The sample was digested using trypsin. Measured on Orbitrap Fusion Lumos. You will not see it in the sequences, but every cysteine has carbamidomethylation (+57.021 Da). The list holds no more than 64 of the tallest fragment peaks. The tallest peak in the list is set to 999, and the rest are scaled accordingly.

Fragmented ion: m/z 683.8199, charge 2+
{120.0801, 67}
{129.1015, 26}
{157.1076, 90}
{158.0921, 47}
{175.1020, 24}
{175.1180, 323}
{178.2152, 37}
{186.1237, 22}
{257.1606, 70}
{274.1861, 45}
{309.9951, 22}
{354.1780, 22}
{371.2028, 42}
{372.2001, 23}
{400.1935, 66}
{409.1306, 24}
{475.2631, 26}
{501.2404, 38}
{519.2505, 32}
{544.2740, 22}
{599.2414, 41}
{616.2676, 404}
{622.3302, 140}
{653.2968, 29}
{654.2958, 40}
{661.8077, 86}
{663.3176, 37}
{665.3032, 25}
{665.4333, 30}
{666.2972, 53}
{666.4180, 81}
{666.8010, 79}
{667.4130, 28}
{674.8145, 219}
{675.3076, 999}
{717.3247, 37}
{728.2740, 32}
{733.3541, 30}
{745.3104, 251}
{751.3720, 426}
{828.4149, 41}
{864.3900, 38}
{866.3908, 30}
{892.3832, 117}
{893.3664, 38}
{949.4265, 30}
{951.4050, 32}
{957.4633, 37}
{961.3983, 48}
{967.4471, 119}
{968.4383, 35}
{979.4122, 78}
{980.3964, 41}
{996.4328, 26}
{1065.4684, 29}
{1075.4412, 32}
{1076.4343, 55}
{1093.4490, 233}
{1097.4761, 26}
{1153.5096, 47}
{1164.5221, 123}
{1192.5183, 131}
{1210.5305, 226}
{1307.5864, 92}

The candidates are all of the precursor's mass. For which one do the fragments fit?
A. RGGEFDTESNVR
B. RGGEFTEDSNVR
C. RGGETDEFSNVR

RGGETDEFSNVR (C). b and y ions matched to peaks: 11 for A, 11 for B and 17 for C.

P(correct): 99%
Fragment assignments:
120.0801,imm. F
157.1076,y1-H2O
158.0921,y1-NH3
175.1180,y1
257.1606,y2-NH3
274.1861,y2
371.2028,y3-NH3
372.2001,a4
400.1935,b4
475.2631,y4
501.2404,b5
599.2414,b6-NH3
616.2676,b6
622.3302,y5
674.8145,prec-H2O²⁺
675.3076,prec-NH3²⁺
745.3104,b7
751.3720,y6
866.3908,y7
892.3832,b8
961.3983,b9-H2O
967.4471,y8
979.4122,b9
1075.4412,b10-H2O
1076.4343,b10-NH3
1093.4490,b10
1153.5096,y10
1164.5221,a11
1192.5183,b11
1210.5305,y11